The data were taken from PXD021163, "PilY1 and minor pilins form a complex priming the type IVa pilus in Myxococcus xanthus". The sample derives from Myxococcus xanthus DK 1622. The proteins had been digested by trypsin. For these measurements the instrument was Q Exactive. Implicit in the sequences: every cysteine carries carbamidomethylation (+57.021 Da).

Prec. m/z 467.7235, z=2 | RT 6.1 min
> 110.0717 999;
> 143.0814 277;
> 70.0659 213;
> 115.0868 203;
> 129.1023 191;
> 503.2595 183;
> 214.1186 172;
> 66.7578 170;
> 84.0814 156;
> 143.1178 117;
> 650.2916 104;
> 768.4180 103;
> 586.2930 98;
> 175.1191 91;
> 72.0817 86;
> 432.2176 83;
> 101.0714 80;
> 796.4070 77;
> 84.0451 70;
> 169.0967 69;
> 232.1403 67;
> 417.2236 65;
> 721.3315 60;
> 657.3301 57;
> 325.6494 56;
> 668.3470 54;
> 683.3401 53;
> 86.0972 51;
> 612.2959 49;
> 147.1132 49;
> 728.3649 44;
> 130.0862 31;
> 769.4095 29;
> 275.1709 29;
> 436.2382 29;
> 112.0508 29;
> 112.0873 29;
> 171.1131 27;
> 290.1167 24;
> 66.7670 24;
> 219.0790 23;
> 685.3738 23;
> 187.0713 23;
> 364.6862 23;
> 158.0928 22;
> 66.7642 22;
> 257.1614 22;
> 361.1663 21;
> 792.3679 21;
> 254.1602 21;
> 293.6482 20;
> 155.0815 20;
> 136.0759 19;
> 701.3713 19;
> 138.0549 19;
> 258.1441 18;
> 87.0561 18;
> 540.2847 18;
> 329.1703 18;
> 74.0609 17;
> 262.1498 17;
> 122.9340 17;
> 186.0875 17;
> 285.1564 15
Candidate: AAAAM[+15.9949]AAEGR
Estimated confidence: secure, 99%
Mods: oxidation on M5
Molecular formula: C36H63N13O14S
Theoretical neutral mass: 933.4338 Da
Mass error: -1.5 ppm
Matched intensity: 36%
Cleavages seen: 7 of 9
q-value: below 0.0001
Protein match: ATP-dependent helicase, DEAD/DEAH-box family (dedA, Q1D015)
Protein positions: 459-468
Species: Myxococcus xanthus
Observed mass: 933.432 Da
Order not fixed by the main ion series: A7-E8
Peak annotations: imm(E-18) at 84.0451; imm(R-17) at 112.0873; a2 at 115.0868; b2 at 143.0814; y1-17 at 158.0928; y1 at 175.1191; b3 at 214.1186; y2 at 232.1403; a4 at 257.1614; b4 at 285.1564; int. AAM[+15.9949] at 290.1167; y6-64^2+ at 293.6482; y6^2+ at 325.6494; y7-64^2+ at 329.1703; y7^2+ at 361.1663; y4 at 432.2176; y5 at 503.2595; y6-64 at 586.2930; y6 at 650.2916; y7-64 at 657.3301; y7 at 721.3315; y8-64 at 728.3649; y8 at 792.3679